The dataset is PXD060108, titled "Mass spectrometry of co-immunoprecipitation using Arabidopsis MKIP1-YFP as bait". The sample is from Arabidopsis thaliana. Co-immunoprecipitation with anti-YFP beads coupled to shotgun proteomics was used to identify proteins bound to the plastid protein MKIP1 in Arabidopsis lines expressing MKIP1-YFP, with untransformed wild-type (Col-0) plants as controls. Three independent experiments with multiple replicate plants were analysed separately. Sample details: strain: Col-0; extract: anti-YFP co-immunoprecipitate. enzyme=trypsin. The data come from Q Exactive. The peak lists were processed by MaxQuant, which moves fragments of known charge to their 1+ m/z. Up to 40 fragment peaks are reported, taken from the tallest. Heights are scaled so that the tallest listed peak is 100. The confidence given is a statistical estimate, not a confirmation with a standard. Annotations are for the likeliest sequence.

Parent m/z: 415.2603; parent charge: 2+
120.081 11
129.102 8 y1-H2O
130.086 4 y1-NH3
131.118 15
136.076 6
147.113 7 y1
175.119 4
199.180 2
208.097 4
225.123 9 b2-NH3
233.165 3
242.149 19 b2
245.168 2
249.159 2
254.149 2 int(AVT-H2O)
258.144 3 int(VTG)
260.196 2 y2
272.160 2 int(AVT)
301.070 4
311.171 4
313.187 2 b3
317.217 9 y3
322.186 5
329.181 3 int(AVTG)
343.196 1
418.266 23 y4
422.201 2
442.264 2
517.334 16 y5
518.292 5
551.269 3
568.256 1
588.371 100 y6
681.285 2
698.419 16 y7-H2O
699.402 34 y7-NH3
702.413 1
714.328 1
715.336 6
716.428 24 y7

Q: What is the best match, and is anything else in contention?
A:
1. LQAVTGLK | near certain, 99%